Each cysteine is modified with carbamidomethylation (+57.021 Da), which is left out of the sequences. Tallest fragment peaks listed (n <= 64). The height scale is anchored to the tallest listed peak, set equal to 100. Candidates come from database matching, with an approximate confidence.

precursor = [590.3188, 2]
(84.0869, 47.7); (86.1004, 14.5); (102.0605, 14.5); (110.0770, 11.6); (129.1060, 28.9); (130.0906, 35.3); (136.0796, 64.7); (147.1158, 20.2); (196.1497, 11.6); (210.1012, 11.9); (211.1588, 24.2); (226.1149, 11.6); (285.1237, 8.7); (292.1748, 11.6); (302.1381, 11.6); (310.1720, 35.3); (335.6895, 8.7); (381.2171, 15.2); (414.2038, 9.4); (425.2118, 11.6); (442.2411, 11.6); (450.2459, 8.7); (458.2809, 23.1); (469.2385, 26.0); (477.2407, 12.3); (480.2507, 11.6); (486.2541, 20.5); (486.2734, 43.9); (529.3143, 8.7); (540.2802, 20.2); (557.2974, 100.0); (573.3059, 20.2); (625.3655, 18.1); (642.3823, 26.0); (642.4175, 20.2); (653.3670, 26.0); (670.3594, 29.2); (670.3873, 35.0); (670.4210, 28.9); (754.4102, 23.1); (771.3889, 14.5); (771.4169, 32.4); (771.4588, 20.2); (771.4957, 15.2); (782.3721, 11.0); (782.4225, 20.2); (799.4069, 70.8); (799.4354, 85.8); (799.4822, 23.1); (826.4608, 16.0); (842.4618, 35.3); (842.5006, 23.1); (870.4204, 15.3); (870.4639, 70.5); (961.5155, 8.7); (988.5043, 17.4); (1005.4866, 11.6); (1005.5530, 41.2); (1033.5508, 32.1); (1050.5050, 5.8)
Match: RVTEALEAYK (prob. 99%)
PTMs: none
Molecular formula: C52H86N14O17
Intensity explained: 34%
Neutral mass: 1178.623 Da
Residues whose order the peaks leave open: R1-E4
Labelled peaks: 310.1720 (y2), 381.2171 (y3), 486.2734 (b4), 557.2974 (b5), 670.3873 (b6), 799.4354 (b7), 870.4639 (b8), 1033.5508 (b9), 469.2385 (b4-NH3), 540.2802 (b5-NH3), 653.3670 (b6-NH3), 529.3143 (a5), 302.1381 (internal TEA)

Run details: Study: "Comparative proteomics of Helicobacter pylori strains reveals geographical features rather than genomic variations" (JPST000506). The sample: organism: Helicobacter pylori. The proteins had been digested by trypsin.